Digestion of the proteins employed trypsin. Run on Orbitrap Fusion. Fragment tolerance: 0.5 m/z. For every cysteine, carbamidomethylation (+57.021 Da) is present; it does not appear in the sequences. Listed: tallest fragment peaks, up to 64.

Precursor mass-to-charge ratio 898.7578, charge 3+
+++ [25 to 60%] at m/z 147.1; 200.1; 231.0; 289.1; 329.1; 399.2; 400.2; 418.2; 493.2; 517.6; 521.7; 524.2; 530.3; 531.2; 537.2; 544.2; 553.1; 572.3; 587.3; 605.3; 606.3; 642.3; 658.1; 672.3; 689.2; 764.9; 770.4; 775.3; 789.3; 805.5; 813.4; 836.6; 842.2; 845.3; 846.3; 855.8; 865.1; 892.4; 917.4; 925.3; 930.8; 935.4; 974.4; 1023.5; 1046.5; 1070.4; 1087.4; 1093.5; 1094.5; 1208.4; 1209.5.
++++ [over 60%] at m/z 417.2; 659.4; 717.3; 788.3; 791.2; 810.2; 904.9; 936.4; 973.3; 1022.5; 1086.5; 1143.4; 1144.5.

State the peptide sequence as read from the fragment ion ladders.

The precursor ion at m/z 898.7578 carries charge 3+, so its neutral mass is 2693.252 Da.

y fragments, read from the C-terminus, starting with one water and one proton (19.018):
y1 147.1: +128.1 = K/Q
y3 289.1: +142.0 = possibly A + A
y4 417.2: +128.1 = K/Q
y5 530.3: +113.1 = L/I
y6 659.4: +129.1 = E
y7 788.3: +128.9 = E
y8 935.4: +147.1 = F
y9 1022.5: +87.1 = S
y10 1093.5: +71.0 = A
y11 1208.4: +114.9 = D
MH+ exceeds the last y ion by 1485.9, corresponding to unidentified residues

Starting from a proton (1.007), the b series reads from the N-terminus:
b(n) 717.3: +716.3 = unidentified residues
b(n) 845.3: +128.0 = K/Q
b(n) 973.3: +128.0 = K/Q
b(n) 1086.5: +113.2 = L/I
b(n) 1143.4: +56.9 = G

b 1143.4 plus y 1208.4 differs from the neutral mass plus two protons by 343.5 = unidentified residues

Result: <716.3>(K/Q)(K/Q)LG<343.5>DASFEEL(K/Q)<142.0>(K/Q), incomplete where a mass is shown. I and L are not distinguished.

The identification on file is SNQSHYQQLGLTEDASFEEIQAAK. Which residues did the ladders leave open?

716.3: SNQSHY, 716.288 by calculation
343.5: LTE, 343.174 by calculation
142.0: AA, 142.074 by calculation
Whole peptide: calculated 2693.257 Da, measured 2693.252.

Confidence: very strong
Matched peaks:
147.1 y1
200.1 y2-18
289.1 y3
417.2 y4
530.3 y5
572.3 b10^2+
659.4 y6
717.3 b6
788.3 y7
789.3 y7 M+1
845.3 b7
925.3 y17^2+
935.4 y8
973.3 b8
974.4 b8 M+1
1022.5 y9
1023.5 y9 M+1
1086.5 b9
1087.4 b9 M+1
1093.5 y10
1143.4 b10
1208.4 y11
1209.5 y11 M+1